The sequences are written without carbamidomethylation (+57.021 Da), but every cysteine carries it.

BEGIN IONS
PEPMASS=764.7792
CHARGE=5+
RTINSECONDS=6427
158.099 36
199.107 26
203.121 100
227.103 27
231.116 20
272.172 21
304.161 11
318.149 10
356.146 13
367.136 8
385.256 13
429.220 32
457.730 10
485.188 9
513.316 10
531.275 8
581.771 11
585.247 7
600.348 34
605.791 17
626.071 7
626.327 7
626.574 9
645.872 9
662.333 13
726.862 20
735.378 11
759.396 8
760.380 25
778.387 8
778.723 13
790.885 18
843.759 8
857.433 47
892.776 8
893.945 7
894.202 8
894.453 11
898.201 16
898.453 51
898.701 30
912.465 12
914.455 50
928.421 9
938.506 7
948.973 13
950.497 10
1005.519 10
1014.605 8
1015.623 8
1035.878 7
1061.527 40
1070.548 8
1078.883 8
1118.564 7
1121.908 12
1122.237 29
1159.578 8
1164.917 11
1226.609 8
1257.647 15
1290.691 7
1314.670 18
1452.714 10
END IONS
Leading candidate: MVPEEEQELRAQLEQLTTKDHGPVFGPCSQLPR, 99%
Mods: only the fixed ones
Mass error: -3.2 ppm
Explained intensity: 62%
Cleavages seen: 19 of 32
Protein: Retinaldehyde-binding protein 1 (RLBP1, P12271)
Protein positions: 10-42
Organism: Homo sapiens
Order taken from the database: M1-V2, Q7-L9, R10-Q15, T18-H21, P23-V24, P32-R33
Annotation: a2 at 203.121; y16^2 at 898.453; y8 at 914.455; y7 at 857.433; y9 at 1061.527; y5 at 600.348; y7^2 at 429.220; y29^3 iso1 at 1122.237; PE internal at 227.103; PE-CO internal at 199.107; y6 at 760.380; y2 at 272.172; b2 at 231.116; y12 at 1314.670; y11 at 1257.647; y3 at 385.256; y17^2 at 948.973; PEE internal at 356.146; y24^3 at 912.465; y29^3 at 1121.908; y30^3 at 1164.917; y18^2 at 1005.519; y8^2 at 457.730; y4 at 513.316; PEEE internal at 485.188; y28^3 at 1078.883; y27^3 at 1035.878; b19-H2O^2 at 1118.564

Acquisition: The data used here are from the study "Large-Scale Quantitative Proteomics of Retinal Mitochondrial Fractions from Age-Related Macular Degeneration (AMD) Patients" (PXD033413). The sample is from Homo sapiens. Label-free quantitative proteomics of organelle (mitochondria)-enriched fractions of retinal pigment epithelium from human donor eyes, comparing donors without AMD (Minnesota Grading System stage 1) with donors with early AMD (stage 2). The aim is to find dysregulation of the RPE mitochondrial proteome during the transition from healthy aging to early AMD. Enzyme: trypsin. Instrument | Orbitrap Fusion Lumos.